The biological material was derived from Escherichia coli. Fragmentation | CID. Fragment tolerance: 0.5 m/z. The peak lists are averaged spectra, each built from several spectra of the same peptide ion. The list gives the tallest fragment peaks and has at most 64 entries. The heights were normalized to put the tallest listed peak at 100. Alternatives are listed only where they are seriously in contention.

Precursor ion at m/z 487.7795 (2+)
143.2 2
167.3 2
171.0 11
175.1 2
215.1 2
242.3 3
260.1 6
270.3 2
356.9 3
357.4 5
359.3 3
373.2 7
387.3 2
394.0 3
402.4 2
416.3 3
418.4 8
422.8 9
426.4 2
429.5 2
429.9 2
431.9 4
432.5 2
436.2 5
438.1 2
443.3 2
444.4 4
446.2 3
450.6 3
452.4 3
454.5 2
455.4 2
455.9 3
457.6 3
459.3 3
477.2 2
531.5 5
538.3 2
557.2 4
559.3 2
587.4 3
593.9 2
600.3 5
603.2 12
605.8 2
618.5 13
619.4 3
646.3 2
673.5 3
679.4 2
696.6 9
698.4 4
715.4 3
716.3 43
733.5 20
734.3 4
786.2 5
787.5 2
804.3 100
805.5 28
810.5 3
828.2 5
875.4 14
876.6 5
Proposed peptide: VAADSLSAIK
Probability correct: 0.99
Monoisotopic mass: 973.5444 Da; Matched intensity: 56%; Cleavages seen: 7 of 9; Source protein: Formate acetyltransferase 1 (pflB, P09373); Residues: 532-541; Residues whose order the peaks leave open: S7-A8, I9-K10
Fragment assignments: 260.1 y2; 418.4 y4; 531.5 y5; 618.5 y6; 733.5 y7; 804.3 y8; 875.4 y9; 171.0 b2; 557.2 b6; 600.3 y6-18; 716.3 y7-17; 810.5 b9-18; 143.2 a2; 619.4 y6 iso1; 876.6 y9 iso1